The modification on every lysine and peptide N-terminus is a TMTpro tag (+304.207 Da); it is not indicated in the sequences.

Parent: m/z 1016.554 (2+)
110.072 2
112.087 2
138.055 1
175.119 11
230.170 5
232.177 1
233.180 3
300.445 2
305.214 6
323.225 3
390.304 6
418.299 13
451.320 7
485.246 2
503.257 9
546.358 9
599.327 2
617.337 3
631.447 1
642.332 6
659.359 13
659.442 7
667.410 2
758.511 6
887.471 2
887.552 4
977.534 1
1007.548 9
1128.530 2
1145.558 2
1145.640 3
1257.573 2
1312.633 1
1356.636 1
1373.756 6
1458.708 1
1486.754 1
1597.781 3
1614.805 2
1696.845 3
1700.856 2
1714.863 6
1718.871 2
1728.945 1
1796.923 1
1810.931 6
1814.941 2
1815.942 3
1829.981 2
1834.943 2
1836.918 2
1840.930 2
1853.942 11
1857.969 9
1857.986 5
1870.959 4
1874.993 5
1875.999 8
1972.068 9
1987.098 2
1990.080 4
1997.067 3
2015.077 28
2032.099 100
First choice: IQLVEEELDRAQER [99%]
Chemical formula: C80[13C]7H147N23[15N]2O30; Calculated monoisotopic mass: 2031.0921 Da; Intensity explained: 61%; Backbone bonds with an ion: 10 of 13; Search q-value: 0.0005; Observed mass: 2031.093 Da
Marked peaks:
ion	m/z
immonium R-NH3	112.09
y1	175.12
cleaved tag	305.21
a1	390.30
b1	418.30
y4-H2O	485.25
y4	503.26
b2	546.36
a3	631.45
y5-NH3	642.33
y5	659.36
b3	659.44
b4	758.51
y7	887.47
b5	887.55
parent-H2O++	1007.55
y9-NH3	1128.53
y9	1145.56
b7	1145.64
y10-NH3	1257.57
y11-NH3	1356.64
b9	1373.76
y12	1486.75
y13-NH3	1597.78
y13	1614.81
b12	1728.95
b13	1857.99
parent	2032.10

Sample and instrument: Sampled organism(s): Homo sapiens. The proteins were cleaved with trypsin. Note that the instrument was Q Exactive HF-X. Multiply charged fragments may be listed at their singly charged m/z, since the data were charge-deconvoluted.